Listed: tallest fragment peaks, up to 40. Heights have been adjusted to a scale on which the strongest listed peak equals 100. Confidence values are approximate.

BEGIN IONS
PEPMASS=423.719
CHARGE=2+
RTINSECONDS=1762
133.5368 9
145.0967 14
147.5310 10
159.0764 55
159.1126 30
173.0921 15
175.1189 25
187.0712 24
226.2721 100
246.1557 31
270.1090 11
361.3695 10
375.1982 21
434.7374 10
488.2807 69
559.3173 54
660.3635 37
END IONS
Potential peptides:
1. DATAIEAR (99%)
PTMs: none | Elemental formula: C34H59N11O14 | Matched intensity: 68% | Order taken from the database: D1-A2
Fragment matches: 145.0967 int AT-CO, 159.0764 a2, 173.0921 int AT, 175.1189 y1, 187.0712 b2, 246.1557 y2, 270.1090 b3-H2O, 375.1982 y3, 488.2807 y4, 559.3173 y5, 660.3635 y6

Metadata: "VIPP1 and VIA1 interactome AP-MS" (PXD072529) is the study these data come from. Species in the dataset: Synechocystis sp. PCC 6803 and Chlamydomonas reinhardtii. The sample: extract: co-immunoprecipitation eluate, in-gel trypsin digest. Protein cleavage by trypsin. Ion dissociation was performed by HCD.